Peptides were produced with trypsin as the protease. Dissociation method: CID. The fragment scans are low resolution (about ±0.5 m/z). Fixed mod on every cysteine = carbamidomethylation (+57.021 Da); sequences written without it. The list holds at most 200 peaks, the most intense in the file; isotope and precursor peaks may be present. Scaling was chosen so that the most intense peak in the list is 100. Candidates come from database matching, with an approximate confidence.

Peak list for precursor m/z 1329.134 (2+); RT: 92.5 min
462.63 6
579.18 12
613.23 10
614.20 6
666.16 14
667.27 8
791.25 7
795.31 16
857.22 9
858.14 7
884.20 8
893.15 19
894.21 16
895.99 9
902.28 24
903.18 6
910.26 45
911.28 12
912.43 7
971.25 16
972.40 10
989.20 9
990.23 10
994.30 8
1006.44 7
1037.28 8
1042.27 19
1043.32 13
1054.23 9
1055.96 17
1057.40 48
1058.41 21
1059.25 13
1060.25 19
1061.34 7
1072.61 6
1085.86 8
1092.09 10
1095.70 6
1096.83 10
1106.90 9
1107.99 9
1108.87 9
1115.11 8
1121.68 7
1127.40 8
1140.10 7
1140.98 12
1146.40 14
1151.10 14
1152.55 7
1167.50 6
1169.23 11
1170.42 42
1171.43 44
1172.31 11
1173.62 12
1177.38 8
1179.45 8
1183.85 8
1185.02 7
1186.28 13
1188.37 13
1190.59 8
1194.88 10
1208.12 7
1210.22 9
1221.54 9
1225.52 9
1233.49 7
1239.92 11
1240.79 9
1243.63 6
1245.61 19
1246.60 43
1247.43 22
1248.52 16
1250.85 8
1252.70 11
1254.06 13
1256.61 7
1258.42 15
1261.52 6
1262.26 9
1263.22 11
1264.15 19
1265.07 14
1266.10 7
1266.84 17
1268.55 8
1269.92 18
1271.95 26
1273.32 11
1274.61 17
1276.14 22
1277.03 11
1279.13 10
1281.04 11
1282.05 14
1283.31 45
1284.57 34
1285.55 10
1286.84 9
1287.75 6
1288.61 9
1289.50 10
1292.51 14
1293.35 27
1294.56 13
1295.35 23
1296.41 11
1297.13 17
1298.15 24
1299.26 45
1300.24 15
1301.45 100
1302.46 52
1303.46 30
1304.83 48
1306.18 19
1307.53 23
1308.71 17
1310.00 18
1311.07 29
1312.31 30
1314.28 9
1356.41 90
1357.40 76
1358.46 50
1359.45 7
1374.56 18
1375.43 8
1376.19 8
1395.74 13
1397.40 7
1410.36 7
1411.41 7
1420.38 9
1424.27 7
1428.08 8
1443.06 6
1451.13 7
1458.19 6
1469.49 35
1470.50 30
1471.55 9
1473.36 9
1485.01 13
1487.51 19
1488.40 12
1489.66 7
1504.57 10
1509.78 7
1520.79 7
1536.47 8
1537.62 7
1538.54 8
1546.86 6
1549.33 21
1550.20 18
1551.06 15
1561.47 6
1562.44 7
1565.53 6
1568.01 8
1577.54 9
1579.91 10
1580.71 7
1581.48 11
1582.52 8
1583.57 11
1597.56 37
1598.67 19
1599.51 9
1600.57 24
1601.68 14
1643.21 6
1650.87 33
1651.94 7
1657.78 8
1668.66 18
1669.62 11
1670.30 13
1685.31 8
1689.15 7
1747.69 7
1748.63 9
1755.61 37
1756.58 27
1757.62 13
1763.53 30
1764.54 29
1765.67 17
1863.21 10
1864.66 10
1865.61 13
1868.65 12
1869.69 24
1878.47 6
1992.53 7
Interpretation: DLESSEQLSAQIGELFDESQIYR (prob. 0.99)
Modified residues: none
Elemental formula: C114H177N29O44
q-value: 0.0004
Order taken from the database: D1-S4, S5-Q7, Q20-R23
Annotated peaks:
579.18 y4
666.16 y5 +S
795.31 y6 +E
910.26 y7 +D
1057.40 y8 +F
1170.42 y9 +L
1299.26 y10 +E
1356.41 y11 +G
1469.49 y12 +I
1597.56 y13 +Q
1668.66 y14 +A
1755.61 y15 +S
1868.65 y16 +L
1106.90 y19^2+ +SEQ
902.28 b8
989.20 b9 +S
1060.25 b10 +A
1188.37 b11 +Q
1301.45 b12 +I
1487.51 b14 +GE
1600.57 b15 +L
1747.69 b16 +F
884.20 b8-H2O
971.25 b9-H2O
1042.27 b10-H2O
1583.57 b15-NH3
903.18 b8 isotope
911.28 y7 isotope
972.40 b9-H2O isotope
1058.41 y8 isotope
1061.34 b10 isotope
1300.24 y10 isotope
1302.46 b12 isotope
1357.40 y11 isotope
1470.50 y12 isotope
1488.40 b14 isotope
1598.67 y13 isotope
1601.68 b15 isotope
1669.62 y14 isotope
1748.63 b16 isotope
1756.58 y15 isotope